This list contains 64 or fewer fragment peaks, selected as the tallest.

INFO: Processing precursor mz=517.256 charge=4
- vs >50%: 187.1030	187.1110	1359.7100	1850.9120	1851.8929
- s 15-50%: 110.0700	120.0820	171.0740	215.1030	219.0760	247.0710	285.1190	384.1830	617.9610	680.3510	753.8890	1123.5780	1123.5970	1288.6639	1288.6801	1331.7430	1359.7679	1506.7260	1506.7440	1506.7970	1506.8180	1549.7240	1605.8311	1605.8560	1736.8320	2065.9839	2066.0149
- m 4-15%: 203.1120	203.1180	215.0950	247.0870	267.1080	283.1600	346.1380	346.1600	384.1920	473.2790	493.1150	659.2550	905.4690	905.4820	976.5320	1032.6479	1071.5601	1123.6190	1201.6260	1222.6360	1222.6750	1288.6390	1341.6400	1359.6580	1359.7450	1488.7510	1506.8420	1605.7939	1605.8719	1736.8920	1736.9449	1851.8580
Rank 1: DVDMVFASFIRKASDVHE
Chance of being right: 0.99
Could also be: none found
Modifications: none; Formula: C91H140N24O29S; Monoisotopic mass: 2064.9939 Da; Bonds covered: 9 of 17; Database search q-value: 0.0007; Measured neutral mass: 2064.995 Da
Fragment ions:
110.07	H immonium
120.08	F immonium
187.11	a2
215.10	b2
267.11	y2-H2O
285.12	y2
346.14	int. VDM
384.19	y3
617.96	y16³⁺
680.35	y12²⁺
753.89	y13²⁺
1201.63	y10
1288.66	y11
1359.71	y12
1488.75	y13-H2O
1506.74	y13
1605.83	y14
1736.89	y15
1851.89	y16
2065.98	precursor

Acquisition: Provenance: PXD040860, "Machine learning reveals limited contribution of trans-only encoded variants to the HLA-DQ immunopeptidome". Organism(s): Homo sapiens. Conditions of this sample: run type: fraction series; strain: IHW09013; material: HLA-homozygous B lymphoblastoid cells; medium: RPMI with 15% fetal bovine serum and sodium pyruvate; extract: HLA-DQ-bound peptides (SPVL3 antibody affinity eluate); fraction: RP-HPLC fraction 26. Measurement was carried out with no protease digestion. For these measurements the instrument was TripleTOF 5600.